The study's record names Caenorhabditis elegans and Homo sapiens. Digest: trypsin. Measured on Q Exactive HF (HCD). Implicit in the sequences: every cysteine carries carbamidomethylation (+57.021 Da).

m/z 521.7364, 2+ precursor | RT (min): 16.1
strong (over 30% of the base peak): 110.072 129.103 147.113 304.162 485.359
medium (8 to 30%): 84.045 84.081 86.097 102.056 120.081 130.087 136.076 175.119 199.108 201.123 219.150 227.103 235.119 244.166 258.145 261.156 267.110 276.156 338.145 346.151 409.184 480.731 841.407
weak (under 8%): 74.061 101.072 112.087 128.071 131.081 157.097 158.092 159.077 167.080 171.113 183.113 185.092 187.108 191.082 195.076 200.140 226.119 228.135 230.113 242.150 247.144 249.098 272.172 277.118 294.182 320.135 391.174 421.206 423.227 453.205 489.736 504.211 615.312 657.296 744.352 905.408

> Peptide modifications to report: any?
Yes, report oxidation on M5.

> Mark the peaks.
{"H immonium": 110.072, "y(2)": 304.162, "y(7)-CH4SO": 841.407, "y(1)": 175.119, "b(2)": 235.119, "L/I immonium": 86.097, "b(3)-H2O": 346.151, "E immonium": 102.056, "E-H2O immonium": 84.045, "y(6)-CH4SO": 744.352, "y(7)": 905.408, "y(7)++": 453.205, "y(5)-CH4SO": 615.312, "y(7)-CH4SO++": 421.206, "p-CH4SO++": 489.736, "y(1)-NH3": 158.092, "R-NH3 immonium": 112.087}

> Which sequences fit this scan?
* HPEIM(ox)DER 98%

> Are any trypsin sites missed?
There are none.

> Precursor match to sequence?
The mass error is +3.2 ppm, as the calculated m/z is 521.7347.

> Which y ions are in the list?
y1, y2 and y7.

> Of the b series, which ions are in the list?
b2.